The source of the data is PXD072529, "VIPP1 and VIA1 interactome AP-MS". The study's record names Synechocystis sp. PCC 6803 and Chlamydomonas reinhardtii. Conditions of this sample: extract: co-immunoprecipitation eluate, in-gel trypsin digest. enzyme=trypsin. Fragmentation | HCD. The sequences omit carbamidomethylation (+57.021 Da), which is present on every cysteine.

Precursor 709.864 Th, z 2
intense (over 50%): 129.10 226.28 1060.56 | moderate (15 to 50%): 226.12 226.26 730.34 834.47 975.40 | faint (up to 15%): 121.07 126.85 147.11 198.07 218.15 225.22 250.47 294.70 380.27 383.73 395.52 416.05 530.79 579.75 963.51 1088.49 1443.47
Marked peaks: 147.11 y1; 218.15 y2; 834.47 y8; 963.51 y9; 1060.56 y10; 530.79 y10++; 975.40 b9; 1088.49 b10; 129.10 y1-H2O
Call: DDKPEGGFEILAK (0.99)
Share of listed intensity explained: 51%; Backbone bonds with an ion: 7 of 12; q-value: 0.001; From protein: isoleucine--tRNA ligase (CHLRE_16g651750v5, A8J9F3); Protein positions: 284-296; Species: Chlamydomonas reinhardtii